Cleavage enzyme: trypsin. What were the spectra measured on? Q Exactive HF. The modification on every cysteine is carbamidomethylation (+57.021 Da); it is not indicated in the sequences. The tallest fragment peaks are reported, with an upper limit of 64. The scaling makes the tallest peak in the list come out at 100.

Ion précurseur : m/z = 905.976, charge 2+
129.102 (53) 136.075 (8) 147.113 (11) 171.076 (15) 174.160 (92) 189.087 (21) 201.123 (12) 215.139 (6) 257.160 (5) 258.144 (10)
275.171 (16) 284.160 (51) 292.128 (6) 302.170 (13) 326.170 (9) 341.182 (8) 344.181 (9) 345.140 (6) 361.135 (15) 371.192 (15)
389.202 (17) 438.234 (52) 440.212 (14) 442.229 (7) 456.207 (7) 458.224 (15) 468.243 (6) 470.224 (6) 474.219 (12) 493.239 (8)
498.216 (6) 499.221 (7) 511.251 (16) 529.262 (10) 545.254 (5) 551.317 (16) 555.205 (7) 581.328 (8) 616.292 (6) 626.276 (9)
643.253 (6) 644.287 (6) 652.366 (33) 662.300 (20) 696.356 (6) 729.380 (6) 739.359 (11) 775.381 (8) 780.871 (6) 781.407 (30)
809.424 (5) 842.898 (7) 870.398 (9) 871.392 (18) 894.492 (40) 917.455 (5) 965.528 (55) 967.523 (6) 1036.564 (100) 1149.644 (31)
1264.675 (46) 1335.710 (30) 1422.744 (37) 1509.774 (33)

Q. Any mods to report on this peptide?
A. Modifications to report: none.

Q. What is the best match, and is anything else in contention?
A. STLSSADIAALETIYQK 99%

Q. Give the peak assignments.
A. {"y9": 1036.564, "y8": 965.528, "y1-H2O": 129.102, "y3": 438.234, "b3-H2O": 284.160, "y11": 1264.675, "y7": 894.492, "y13": 1422.744, "y5": 652.366, "y14": 1509.774, "y10": 1149.644, "y6": 781.407, "y12": 1335.710, "b2": 189.087, "b7": 662.300, "b4": 389.202, "y2": 275.171, "y4": 551.317, "int SSAD": 361.135, "b2-H2O": 171.076, "b4-H2O": 371.192, "b5-H2O": 458.224, "b3": 302.170, "int LS": 201.123, "y1": 147.113, "b6-H2O": 529.262, "y2-NH3": 258.144, "int LET": 344.181, "int LET-H2O": 326.170, "b8": 775.381, "immonium Y": 136.075, "b7-H2O": 644.287, "int YQ": 292.128, "int TL": 215.139, "b10": 917.455, "y2-H2O": 257.160}

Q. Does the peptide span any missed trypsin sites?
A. Missed sites: 0.

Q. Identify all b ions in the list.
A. b2, b3, b4, b7, b8 and b10.

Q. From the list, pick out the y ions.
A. y1, y2, y3, y4, y5, y6, y7, y8, y9, y10, y11, y12, y13 and y14.

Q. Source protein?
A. Metalloproteinase (NAB2_0129, A0AAP1JIH3, Lactiplantibacillus plantarum), residues 248 to 264; it is shared, with other genes numbering 1.